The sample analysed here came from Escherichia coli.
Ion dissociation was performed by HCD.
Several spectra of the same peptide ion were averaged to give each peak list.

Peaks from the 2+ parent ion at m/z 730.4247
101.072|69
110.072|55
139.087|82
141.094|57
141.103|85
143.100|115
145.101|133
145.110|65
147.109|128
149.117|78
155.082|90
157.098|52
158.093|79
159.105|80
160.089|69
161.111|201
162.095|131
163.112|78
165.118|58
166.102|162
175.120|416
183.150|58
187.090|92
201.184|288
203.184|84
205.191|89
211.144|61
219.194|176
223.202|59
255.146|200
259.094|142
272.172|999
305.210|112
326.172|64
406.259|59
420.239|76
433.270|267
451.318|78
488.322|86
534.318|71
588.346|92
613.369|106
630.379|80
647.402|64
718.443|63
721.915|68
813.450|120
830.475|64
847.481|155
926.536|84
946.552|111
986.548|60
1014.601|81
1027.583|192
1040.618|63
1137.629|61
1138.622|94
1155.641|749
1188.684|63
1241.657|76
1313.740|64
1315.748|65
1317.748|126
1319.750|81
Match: [iTRAQ8plex]-QTLAEVIEPR (prob. 0.99)
Modifications: an iTRAQ 8-plex tag on the N-terminus
Chemical formula: C57[13C]7H110N17[15N]O20
Backbone bonds with an ion: 8 of 9
Taxon: Escherichia coli
Fragment matches:
mz,ion
272.172,y2
175.120,y1
433.270,b1
255.146,y2-NH3
1027.583,y9
847.481,b5
813.450,y7
305.210,whole tag
946.552,b6
613.369,y5
926.536,y8
630.379,b3-NH3
158.093,y1-NH3
534.318,b2
101.072,imm(Q)
721.915,precursor-NH3(2+)
647.402,b3
718.443,b4
1188.684,b8